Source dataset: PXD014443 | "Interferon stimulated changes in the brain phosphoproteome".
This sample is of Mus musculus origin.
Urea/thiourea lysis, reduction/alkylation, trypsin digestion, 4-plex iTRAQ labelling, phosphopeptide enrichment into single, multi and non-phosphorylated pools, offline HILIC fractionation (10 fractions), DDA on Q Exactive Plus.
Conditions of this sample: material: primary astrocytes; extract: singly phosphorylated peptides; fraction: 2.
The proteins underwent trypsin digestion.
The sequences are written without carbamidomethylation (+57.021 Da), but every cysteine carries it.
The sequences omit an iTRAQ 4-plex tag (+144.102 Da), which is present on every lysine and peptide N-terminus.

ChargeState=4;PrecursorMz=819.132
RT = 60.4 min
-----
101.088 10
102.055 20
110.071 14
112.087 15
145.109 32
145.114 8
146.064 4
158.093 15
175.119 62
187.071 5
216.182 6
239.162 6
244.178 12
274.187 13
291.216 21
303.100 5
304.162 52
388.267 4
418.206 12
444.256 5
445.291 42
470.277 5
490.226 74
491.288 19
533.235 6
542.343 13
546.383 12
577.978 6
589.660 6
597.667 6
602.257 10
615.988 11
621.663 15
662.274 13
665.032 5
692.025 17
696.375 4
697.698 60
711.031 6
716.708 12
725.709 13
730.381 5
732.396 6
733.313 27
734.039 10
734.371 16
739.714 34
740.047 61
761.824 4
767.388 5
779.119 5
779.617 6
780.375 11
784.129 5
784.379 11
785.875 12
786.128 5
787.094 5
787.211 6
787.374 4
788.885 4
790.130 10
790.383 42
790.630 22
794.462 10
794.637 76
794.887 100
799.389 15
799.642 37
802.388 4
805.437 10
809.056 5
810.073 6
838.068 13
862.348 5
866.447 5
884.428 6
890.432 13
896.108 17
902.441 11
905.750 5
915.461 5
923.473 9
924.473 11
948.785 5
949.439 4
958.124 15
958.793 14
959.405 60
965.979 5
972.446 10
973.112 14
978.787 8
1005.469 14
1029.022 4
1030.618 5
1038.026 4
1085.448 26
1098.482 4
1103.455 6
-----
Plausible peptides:
- VAEGARPRPAAGGEGARDLDGS[Phospho]PEAGDGEER [confident]
Mods: phosphorylation on S22
Explained intensity: 47%
Source protein: Box C/D snoRNA protein 1 (Znhit6, Q3UFB2)
Protein positions: 18-48
Measured neutral mass: 3272.499 Da
Assigned peaks: 175.12 = y1 | 304.16 = y2 | 490.23 = y4 | 662.27 = y6 | 733.31 = y7 | 862.35 = y8 | 959.41 = y9 | 244.18 = b1 | 444.26 = b3 | 491.29 = b8^2 | 732.40 = b14^2 | 621.66 = b18^3 | 697.70 = b20^3 | 716.71 = b21^3 | 890.43 = b26^3 | 158.09 = y1-NH3 | 1085.45 = y11-H3PO4 | 923.47 = b18-NH3^2 | 216.18 = a1 | 794.64 = precursor-H3PO4^4 | 102.06 = E immonium | 112.09 = R-NH3 immonium | 145.11 = tag ion | 794.89 = precursor-H3PO4^4 13C